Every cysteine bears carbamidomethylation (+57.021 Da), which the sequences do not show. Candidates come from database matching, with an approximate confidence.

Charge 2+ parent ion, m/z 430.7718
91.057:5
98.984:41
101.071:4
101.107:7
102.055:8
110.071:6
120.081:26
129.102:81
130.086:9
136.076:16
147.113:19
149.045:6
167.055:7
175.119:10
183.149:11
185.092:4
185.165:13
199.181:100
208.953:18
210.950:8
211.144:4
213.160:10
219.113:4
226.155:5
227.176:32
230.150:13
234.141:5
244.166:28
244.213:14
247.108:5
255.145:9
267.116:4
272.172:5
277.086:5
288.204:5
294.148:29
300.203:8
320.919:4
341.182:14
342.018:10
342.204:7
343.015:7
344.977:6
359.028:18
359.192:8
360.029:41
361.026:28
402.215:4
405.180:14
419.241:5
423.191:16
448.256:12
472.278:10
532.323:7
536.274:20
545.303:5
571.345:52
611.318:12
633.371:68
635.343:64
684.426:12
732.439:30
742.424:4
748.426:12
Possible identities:
1. KVTLFPR	99%
Formula: C41H69N11O9 | Precursor error: +1.2 ppm | Matched intensity: 16% | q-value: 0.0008 | Taxon: Entamoeba histolytica | Measured neutral mass: 859.529 Da | Order not fixed by the main ion series: none
Assignments: 101.107 a_1; 120.081 imm F; 175.119 y_1; 211.144 b_2-NH3; 255.145 y_2-NH3; 272.172 y_2; 402.215 y_3-NH3; 419.241 y_3; 532.323 y_4; 633.371 y_5; 732.439 y_6
Another precursor seems to contribute: LLVLEM[Oxidation]K/2 at m/z 431.26, with 147.113 y_1; 227.176 b_2; 294.148 y_2; 423.191 y_3; 536.274 y_4; 635.343 y_5; 748.426 y_6

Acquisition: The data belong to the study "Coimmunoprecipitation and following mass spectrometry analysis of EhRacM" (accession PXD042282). The sample under study is from Entamoeba histolytica HM-1:IMSS. Sample conditions: strain: HM-1:IMSS; material: trophozoites; genotype: HA-EhRacM overexpression; treatment: DSP crosslinking; medium: BIS medium; extract: anti-HA co-immunoprecipitation eluate. Digestion enzyme: trypsin. The instrument was Orbitrap Fusion Lumos.